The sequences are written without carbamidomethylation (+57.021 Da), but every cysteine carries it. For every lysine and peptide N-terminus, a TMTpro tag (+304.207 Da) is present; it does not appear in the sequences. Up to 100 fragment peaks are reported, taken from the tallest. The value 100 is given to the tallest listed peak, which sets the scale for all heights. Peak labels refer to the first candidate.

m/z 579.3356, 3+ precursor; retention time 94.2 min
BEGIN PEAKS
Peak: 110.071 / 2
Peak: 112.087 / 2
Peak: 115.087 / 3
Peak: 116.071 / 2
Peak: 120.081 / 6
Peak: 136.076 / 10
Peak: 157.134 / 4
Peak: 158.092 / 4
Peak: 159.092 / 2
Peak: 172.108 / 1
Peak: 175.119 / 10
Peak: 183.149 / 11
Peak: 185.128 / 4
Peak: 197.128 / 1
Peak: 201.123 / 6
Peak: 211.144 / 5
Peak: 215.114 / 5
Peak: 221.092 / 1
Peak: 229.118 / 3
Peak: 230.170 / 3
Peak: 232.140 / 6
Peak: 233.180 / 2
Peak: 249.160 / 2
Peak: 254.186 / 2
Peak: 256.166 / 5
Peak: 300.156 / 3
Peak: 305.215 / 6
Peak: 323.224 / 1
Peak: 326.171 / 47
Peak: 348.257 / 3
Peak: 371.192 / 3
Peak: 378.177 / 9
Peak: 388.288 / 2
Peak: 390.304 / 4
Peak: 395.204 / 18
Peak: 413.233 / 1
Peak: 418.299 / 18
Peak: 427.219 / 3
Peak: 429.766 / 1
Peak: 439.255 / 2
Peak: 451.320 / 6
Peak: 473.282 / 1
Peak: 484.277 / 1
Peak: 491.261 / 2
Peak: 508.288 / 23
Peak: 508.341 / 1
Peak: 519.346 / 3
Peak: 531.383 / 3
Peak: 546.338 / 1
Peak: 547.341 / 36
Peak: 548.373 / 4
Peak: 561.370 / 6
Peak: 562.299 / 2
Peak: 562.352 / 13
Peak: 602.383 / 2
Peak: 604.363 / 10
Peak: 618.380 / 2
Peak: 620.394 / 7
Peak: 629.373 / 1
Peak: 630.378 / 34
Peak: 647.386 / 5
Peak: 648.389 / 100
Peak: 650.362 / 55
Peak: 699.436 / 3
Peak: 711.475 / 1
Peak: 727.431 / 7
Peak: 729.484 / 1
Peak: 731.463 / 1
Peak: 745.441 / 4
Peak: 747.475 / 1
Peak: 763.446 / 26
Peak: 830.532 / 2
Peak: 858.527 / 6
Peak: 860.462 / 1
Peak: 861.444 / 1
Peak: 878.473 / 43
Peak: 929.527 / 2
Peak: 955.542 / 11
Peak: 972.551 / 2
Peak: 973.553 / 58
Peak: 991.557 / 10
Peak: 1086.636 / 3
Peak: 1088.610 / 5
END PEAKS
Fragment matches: 175.119 is y1 +R | 232.140 is y2 +G | 395.204 is y3 +Y | 508.288 is y4 +L | 650.362 is y6 +AA | 763.446 is y7 +L | 878.473 is y8 +D | 991.557 is y9 +L | 1088.610 is y10 +P | 418.299 is b1 +L | 547.341 is b2 +E | 648.389 is b3 +T | 745.441 is b4 +P | 858.527 is b5 +L | 973.553 is b6 +D | 1086.636 is b7 +L | 158.092 is y1-NH3 | 215.114 is y2-NH3 | 378.177 is y3-NH3 | 491.261 is y4-NH3 | 562.299 is y5-NH3 | 860.462 is y8-H2O | 861.444 is y8-NH3 | 630.378 is b3-H2O | 727.431 is b4-H2O | 955.542 is b6-H2O | 390.304 is a1 | 519.346 is a2 | 620.394 is a3 | 830.532 is a5 | 157.134 is int. LA-CO | 183.149 is int. PL-CO | 185.128 is int. LA | 201.123 is int. LD-CO | 211.144 is int. PL | 221.092 is int. YG | 229.118 is int. LD | 256.166 is int. LAA | 300.156 is int. DLA | 326.171 is int. PLD | 371.192 is int. DLAA | 427.219 is int. TPLD | 439.255 is int. PLDL | 112.087 is Imm-R-NH3 | 136.076 is Imm-Y | 305.215 is whole tag
Candidate: LETPLDLAALYGR
Confidence: almost certain, 99%
Competing matches: -
Modifications: only the fixed ones | Formula: C73[13C]7H131N17[15N]2O23 | Matched intensity: 86% | Bonds covered: 11 of 12 | Observed mass: 1734.985 Da | Order not fixed by the main ion series: none

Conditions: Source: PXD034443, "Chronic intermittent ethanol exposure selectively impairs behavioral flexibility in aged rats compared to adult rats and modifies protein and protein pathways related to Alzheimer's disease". The sample comes from Rattus norvegicus. Experimental condition: material: hippocampus; time: aged (70 weeks old at start); tmt mix: ethanol gavage and water gavage rats; fraction: 8. The protease here was trypsin. The instrument was Q Exactive HF.